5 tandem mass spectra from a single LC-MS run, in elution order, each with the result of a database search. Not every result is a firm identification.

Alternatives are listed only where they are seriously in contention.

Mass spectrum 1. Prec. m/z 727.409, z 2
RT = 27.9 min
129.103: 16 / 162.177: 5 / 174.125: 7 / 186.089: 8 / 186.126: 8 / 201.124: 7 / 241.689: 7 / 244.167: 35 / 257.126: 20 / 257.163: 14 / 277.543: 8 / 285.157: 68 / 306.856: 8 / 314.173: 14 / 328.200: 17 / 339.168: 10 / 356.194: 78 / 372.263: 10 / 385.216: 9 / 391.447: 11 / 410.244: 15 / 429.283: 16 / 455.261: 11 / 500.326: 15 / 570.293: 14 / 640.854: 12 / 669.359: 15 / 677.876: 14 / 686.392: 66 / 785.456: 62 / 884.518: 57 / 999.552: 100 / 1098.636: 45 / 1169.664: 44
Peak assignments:
244.167  y2
372.263  y3
429.283  y4
500.326  y5
686.392  y7
785.456  y8
884.518  y9
999.552  y10
1098.636  y11
1169.664  y12
677.876  y14++
285.157  b3
356.194  b4
455.261  b5
570.293  b6
669.359  b7
640.854  y13-NH3++
339.168  b4-NH3
129.103  a2
257.163  a3
328.200  a4
186.089  int. GQ
186.126  int. GK
257.126  int. GQA
314.173  int. VDV
Top hit: VGQAVDVVGQ[Deamidated]AGKPK 99%
Modifications: deamidation on Q10 | Formula: C63H108N18O21 | Theoretical neutral mass: 1452.7936 Da | Backbone bonds with an ion: 11 of 14 | Organism: Homo sapiens

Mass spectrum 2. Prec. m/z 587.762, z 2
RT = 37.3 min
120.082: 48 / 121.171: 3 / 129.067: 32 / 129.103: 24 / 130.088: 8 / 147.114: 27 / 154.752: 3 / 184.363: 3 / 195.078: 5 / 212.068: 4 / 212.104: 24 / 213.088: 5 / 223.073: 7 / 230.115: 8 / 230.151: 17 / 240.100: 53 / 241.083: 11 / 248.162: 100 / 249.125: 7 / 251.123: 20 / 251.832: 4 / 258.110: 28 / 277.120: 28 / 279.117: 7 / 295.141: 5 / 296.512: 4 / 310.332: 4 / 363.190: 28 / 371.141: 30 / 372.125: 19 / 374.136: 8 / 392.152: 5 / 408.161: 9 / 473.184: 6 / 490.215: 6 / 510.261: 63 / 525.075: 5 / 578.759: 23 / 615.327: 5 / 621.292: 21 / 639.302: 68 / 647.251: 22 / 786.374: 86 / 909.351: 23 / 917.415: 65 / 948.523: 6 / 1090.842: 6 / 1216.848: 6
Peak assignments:
147.114  y1
248.162  y2
363.190  y3
510.261  y4
639.302  y5
786.374  y6
917.415  y7
258.110  b2
129.103  y1-H2O
130.088  y1-NH3
230.151  y2-H2O
621.292  y5-H2O
240.100  b2-H2O
241.083  b2-NH3
371.141  b3-H2O
372.125  b3-NH3
647.251  b5-H2O
909.351  b7-H2O
230.115  a2
578.759  prec-H2O++
249.125  int. FE-CO
251.123  int. MF-CO
277.120  int. FE
279.117  int. MF
408.161  int. Q[Deamidated]MF
120.082  imm(F)
Top hit: QQ[Deamidated]MFEFDTK 55%; alternatively Q[Deamidated]QMFEFDTK 45%
The peaks do not settle the modification site.
Organism: Homo sapiens

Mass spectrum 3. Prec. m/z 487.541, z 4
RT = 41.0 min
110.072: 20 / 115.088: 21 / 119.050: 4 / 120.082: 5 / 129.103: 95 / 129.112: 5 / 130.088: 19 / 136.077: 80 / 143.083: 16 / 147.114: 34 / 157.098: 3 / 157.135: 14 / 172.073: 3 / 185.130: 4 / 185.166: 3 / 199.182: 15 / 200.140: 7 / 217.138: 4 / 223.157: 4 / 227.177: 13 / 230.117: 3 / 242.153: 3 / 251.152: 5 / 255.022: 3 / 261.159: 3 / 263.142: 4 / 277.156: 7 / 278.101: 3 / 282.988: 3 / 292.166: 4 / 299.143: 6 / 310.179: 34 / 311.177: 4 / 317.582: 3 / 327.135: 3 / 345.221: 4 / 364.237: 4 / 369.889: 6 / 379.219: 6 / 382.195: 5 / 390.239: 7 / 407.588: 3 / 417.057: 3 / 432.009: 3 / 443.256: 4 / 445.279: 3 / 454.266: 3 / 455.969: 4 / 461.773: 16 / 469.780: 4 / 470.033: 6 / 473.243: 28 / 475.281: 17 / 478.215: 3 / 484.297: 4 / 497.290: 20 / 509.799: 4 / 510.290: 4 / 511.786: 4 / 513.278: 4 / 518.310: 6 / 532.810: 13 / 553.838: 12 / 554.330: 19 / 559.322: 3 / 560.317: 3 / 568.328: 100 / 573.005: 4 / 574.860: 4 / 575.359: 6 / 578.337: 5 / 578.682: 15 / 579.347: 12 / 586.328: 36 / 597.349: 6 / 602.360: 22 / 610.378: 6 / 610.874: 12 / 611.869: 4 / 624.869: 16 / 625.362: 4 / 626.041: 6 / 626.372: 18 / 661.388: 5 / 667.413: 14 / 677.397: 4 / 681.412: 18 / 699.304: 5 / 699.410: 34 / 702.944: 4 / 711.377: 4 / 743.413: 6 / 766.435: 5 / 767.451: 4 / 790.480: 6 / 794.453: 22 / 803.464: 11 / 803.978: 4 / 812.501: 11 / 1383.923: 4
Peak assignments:
147.114  y1
310.179  y2
473.243  y3
586.328  y4
699.410  y5
812.501  y6
475.281  y7++
597.349  y9++
661.388  y10++
803.464  y13++
578.682  y14+++
602.360  y15+++
626.041  y16+++
469.780  y16++++
143.083  b2
513.278  b6
626.372  b7
443.256  b9++
568.328  b11++
379.219  b11+++
624.869  b12++
681.412  b13++
129.103  y1-H2O
130.088  y1-NH3
292.166  y2-H2O
766.435  y12-NH3++
559.322  b11-H2O++
115.088  a2
172.073  int. GN
199.182  int. IL-CO
200.140  int. AK
223.157  int. IH-CO
227.177  int. IL
251.152  int. IH
277.156  int. LY
299.143  int. YY-CO
327.135  int. YY
364.237  int. IHI
382.195  int. MIH
390.239  int. LLY
510.290  int. KMIH
110.072  imm(H)
136.077  imm(Y)
470.033  y16++++ isotope
Top hit: AAAKGNLKMIHILLYYK 99%
Modifications: none | Formula: C92H151N23O21S | Theoretical neutral mass: 1946.1176 Da | Backbone bonds with an ion: 15 of 16 | Organism: Homo sapiens

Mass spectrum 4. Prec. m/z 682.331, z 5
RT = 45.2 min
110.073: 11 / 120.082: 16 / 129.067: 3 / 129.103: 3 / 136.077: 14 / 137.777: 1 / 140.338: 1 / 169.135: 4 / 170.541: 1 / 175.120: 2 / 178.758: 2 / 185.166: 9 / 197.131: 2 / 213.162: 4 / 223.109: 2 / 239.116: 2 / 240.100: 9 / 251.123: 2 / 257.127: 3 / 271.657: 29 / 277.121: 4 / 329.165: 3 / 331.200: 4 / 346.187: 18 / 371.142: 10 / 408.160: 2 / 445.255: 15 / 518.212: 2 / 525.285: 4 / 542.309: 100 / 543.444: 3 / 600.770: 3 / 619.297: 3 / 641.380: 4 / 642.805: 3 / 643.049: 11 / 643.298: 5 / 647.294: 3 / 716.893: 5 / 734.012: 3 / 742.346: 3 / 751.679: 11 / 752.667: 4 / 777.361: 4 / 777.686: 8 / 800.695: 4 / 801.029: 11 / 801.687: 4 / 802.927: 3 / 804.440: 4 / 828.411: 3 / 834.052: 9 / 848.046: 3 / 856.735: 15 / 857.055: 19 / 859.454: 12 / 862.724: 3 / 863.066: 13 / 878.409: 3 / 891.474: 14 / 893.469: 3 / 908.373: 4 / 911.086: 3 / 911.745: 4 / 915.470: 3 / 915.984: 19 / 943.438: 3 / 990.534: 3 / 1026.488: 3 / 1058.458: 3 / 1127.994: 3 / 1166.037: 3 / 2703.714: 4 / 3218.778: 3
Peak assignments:
175.120  y1
346.187  y3
445.255  y4
542.309  y5
271.657  y5++
641.380  y6
804.440  y7
891.474  y8
990.534  y9
257.127  b2
329.165  y3-NH3
525.285  y5-NH3
239.116  b2-H2O
240.100  b2-NH3
371.142  b3-NH3
518.212  b4-NH3
908.373  b7-H2O
169.135  int. VP-CO
197.131  int. VP
277.121  int. FE
331.200  int. TKT
408.160  int. MFE
110.073  imm(H)
120.082  imm(F)
136.077  imm(Y)
Top hit: QQMFEFDTKTSAKEEDAFHFVSYVPVNGR 90%
Modifications: none | Formula: C153H223N39O48S | Theoretical neutral mass: 3406.5928 Da | Backbone bonds with an ion: 9 of 28 | Organism: Homo sapiens

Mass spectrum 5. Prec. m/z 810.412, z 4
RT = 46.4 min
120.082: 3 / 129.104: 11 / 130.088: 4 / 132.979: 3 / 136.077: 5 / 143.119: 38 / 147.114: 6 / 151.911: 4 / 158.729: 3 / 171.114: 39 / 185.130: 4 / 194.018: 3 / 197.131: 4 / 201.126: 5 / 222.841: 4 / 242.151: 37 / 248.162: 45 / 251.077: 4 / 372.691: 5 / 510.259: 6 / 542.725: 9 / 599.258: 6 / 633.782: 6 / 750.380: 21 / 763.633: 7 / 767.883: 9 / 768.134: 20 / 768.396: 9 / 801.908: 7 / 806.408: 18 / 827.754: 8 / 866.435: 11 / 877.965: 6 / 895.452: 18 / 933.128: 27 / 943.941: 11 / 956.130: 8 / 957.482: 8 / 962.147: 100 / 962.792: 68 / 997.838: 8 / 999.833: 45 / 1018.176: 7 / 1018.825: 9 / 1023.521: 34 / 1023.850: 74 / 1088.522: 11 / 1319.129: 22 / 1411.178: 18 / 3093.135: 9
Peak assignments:
147.114  y1
248.162  y2
510.259  y4
827.754  y20+++
933.128  y23+++
962.147  y24+++
999.833  y25+++
1023.521  y26+++
767.883  y26++++
171.114  b2
242.151  b3
997.838  b26+++
129.104  y1-H2O
130.088  y1-NH3
143.119  a2
185.130  int. LA
201.126  int. LS
120.082  imm(F)
768.134  y26++++ isotope
1023.850  y26+++ isotope
Top hit: GLALSNSDVIRQVHNSFARQQMFEFDTK 90%
Modifications: none | Formula: C141H220N42O44S | Theoretical neutral mass: 3237.5989 Da | Backbone bonds with an ion: 8 of 27 | Organism: Homo sapiens

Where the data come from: Material from Homo sapiens was analysed. The peptides result from digestion with trypsin. Fragmentation mode: HCD.